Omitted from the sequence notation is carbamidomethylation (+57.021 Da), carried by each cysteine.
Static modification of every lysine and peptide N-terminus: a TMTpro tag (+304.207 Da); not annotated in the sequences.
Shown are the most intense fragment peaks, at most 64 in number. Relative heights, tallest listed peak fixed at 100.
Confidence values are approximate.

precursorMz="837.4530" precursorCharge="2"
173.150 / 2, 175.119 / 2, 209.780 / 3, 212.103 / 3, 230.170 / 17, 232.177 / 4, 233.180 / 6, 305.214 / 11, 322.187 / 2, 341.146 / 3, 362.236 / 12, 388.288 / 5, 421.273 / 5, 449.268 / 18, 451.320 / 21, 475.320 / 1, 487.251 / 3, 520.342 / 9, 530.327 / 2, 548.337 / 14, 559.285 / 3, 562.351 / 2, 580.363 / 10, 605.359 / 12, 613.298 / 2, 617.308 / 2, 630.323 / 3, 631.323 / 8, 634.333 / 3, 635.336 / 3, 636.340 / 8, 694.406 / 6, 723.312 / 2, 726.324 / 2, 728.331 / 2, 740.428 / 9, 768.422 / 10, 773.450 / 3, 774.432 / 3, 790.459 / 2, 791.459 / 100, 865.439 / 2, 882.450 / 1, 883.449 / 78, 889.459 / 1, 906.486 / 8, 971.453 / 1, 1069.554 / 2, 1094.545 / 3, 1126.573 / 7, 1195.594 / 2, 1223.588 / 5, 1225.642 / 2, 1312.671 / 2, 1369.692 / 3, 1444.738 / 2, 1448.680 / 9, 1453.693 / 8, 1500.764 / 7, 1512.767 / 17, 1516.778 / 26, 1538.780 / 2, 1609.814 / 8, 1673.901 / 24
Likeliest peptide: GSVGYDPNEK
Assignment confidence: 99%
Mods: only the fixed ones
Chemical formula: C61[13C]14H118N14[15N]4O24
Calculated monoisotopic mass: 1672.8917 Da
Bond coverage: 9 of 9
Protein match: Propionyl-CoA carboxylase alpha chain, mitochondrial (PCCA, P05165)
Location: 52-61
Protein's organism: Homo sapiens
Observed mass: 1672.891 Da
Peptide ends: one end was not made by the enzyme
Labelled peaks: 212.103 is int(PN), 305.214 is cleaved tag, 341.146 is int(PNE), 362.236 is b1, 421.273 is a2, 449.268 is b2, 451.320 is y1, 520.342 is a3, 530.327 is b3-H2O, 548.337 is b3, 562.351 is y2-H2O, 580.363 is y2, 605.359 is b4, 694.406 is y3, 740.428 is a5, 768.422 is b5, 773.450 is y4-H2O, 774.432 is y4-NH3, 791.459 is y4, 865.439 is b6-H2O, 883.449 is b6, 889.459 is y5-NH3, 906.486 is y5, 1069.554 is y6, 1094.545 is b8, 1126.573 is y7, 1195.594 is a9, 1223.588 is b9, 1225.642 is y8, 1312.671 is y9, 1673.901 is precursor

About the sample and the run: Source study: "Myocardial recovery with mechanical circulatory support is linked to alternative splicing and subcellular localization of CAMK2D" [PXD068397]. The sample was obtained from Homo sapiens. Cleaved with trypsin. Instrument used: Q Exactive HF-X. Fragment peaks have been charge-reduced to 1+ wherever their charge could be determined.